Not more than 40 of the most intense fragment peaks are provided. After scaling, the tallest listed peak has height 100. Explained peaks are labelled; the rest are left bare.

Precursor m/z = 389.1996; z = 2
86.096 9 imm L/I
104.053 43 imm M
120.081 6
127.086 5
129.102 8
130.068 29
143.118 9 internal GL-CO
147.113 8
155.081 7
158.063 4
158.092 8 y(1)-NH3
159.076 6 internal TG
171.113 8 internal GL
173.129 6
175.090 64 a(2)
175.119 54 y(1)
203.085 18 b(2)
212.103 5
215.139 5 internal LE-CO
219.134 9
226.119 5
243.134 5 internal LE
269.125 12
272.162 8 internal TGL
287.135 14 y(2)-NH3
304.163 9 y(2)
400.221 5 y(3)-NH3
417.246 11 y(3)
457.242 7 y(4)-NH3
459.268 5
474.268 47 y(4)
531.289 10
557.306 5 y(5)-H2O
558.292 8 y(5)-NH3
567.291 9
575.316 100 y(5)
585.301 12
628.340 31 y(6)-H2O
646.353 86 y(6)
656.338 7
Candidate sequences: {"MATGLER": "very high, 99%"}
Modifications: none; Molecular formula: C31H56N10O11S; Calculated monoisotopic mass: 776.3851 Da; Error: -0.5 ppm; Matched intensity: 79%; Bonds covered: 6 of 6; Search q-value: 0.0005; Protein match: Heterogeneous nuclear ribonucleoprotein M (Hnrnpm, Q9D0E1); Protein's organism: Mus musculus; Neutral mass: 776.385 Da; Residues whose order the peaks leave open: none

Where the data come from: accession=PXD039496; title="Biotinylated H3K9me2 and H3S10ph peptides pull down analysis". Biological source: Mus musculus. Experimental condition: strain: EGFP-SSC cell line; material: spermatogonial stem cell lysate; treatment: H3S10ph peptide bait; time: 48 h differentiation co-culture; extract: biotin-streptavidin peptide pull-down, on-bead digest. Proteolysis was carried out with trypsin. These spectra were measured on Orbitrap Fusion Lumos. Fragments with a clear isotope pattern were recalculated as singly charged ions.